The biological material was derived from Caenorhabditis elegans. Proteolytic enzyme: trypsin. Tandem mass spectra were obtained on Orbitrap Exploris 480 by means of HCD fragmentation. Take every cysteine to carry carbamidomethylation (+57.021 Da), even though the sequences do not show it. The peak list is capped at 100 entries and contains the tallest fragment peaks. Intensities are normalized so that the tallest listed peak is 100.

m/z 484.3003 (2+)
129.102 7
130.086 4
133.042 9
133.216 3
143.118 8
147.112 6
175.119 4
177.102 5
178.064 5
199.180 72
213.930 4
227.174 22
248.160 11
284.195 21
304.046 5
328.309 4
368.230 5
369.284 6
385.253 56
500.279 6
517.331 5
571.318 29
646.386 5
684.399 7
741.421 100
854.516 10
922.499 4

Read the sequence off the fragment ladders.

The precursor ion (m/z 484.3003, charge 2+) has a neutral mass of 966.586 Da.

Starting from water plus a proton (19.018), the y series reads from the C-terminus:
y1 175.119: +156.101 = R
y3 385.253: +210.134 = tentatively L/I + P, order unknown
y4 500.279: +115.026 = D
y5 571.318: +71.039 = A
y6 684.399: +113.081 = L/I
y7 741.421: +57.022 = G
Gap from the last y ion to MH+: 226.17 = a mass that would fit L/I + L/I

b series read N-terminus first; origin at a proton (1.007):
b2 227.174: +226.167 = a mass that would fit L/I + L/I
b3 284.195: +57.021 = G

Result: (226.167 Da)GLAD(210.134 Da)R, incomplete where a mass is shown. I and L are not distinguished.

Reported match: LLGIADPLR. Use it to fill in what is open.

226.167: LL, 226.168 by calculation
210.134: PL, 210.137 by calculation
Total: 966.586 Da calculated, 966.586 Da from the precursor.

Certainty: 99%
Peak assignments: 175.119 y(1); 199.180 a(2); 227.174 b(2); 284.195 b(3); 368.230 y(3)-NH3; 385.253 y(3); 500.279 y(4); 571.318 y(5); 684.399 y(6); 741.421 y(7)